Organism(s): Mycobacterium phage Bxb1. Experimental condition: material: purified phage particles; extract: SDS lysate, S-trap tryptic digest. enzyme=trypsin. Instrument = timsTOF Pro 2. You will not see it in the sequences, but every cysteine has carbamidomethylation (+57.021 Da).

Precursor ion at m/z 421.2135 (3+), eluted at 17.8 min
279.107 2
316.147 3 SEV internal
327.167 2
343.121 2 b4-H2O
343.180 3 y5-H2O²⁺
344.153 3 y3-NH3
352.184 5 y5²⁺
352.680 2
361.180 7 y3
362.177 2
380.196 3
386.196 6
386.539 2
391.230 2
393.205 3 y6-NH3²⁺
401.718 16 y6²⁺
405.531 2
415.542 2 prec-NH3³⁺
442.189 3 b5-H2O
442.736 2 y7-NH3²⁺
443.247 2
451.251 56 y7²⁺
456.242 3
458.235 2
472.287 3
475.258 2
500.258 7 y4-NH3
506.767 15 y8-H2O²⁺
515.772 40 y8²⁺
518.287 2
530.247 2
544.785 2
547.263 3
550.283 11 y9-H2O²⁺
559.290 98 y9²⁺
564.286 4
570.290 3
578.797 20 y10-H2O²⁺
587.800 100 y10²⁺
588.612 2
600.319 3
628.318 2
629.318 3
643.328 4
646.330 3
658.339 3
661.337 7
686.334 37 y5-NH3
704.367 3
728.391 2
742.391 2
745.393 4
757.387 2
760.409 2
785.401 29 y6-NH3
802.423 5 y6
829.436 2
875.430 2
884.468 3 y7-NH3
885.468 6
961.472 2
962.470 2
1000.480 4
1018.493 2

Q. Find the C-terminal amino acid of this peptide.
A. The residue is arginine (R).

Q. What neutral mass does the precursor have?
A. 1260.619 Da = 3 × (m/z − 1.00728).

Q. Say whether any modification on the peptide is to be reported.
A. No reportable modification.

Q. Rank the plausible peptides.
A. SGSEVVWRGER (confidence 0.99)

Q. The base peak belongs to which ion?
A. Identity of m/z 587.800: y10²⁺ - the last 10 residues (GSEVVWRGER), charge 2+.

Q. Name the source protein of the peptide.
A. Head-to-tail stopper (16, Q9B0A5), residues 90 to 100.

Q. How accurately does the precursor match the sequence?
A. The mass error is -1.9 ppm, as the calculated m/z is 421.2143.

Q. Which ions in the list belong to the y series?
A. y3, y5, y6, y7, y8, y9 and y10.